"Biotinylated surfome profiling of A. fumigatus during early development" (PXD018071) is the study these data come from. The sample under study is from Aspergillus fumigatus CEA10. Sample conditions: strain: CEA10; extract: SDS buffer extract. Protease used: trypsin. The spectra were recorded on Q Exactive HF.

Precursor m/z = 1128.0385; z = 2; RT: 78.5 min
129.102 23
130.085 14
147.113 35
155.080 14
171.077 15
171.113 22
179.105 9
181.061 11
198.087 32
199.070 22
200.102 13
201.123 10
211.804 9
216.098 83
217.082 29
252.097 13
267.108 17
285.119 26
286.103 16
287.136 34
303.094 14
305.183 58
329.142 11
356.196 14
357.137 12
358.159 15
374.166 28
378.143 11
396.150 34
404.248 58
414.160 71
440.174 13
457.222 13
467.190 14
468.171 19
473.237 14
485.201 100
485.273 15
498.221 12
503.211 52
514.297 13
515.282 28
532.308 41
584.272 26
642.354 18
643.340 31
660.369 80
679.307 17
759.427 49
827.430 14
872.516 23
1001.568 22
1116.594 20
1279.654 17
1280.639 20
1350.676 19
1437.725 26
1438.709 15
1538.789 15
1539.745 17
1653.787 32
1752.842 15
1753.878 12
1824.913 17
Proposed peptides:
1) ESSQAVDTSAYDELVQQVGTK 0.99
Formula: C94H151N25O39 | Calculated monoisotopic mass: 2254.0601 Da | Share of listed intensity explained: 74% | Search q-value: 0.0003 | Protein match: Nephrocystin 3-like N-terminal domain-containing protein (KXV57_000471, A0A9P8N8D5) | Position in protein: 1873-1893 | Species: Aspergillus fumigatus | Observed mass: 2254.062 Da | Order taken from the database: E1-S2, S3-A5, G19-T20
Peak identities:
129.102 → y1-H2O
130.085 → y1-NH3
147.113 → y1
171.113 → int. AV
198.087 → int. SQ-H2O
199.070 → b2-H2O
200.102 → int. QA
216.098 → int. SQ
217.082 → b2
286.103 → b3-H2O
287.136 → int. SQA
305.183 → y3
356.196 → int. VQQ
358.159 → int. DEL
374.166 → int. SSQA
404.248 → y4
414.160 → b4-H2O
485.201 → b5-H2O
503.211 → b5
514.297 → y5-H2O
515.282 → y5-NH3
532.308 → y5
584.272 → b6-H2O
642.354 → y6-H2O
643.340 → y6-NH3
660.369 → y6
759.427 → y7
872.516 → y8
1001.568 → y9
1116.594 → y10
1279.654 → y11
1350.676 → y12
1437.725 → y13
1538.789 → y14
1653.787 → y15
1752.842 → y16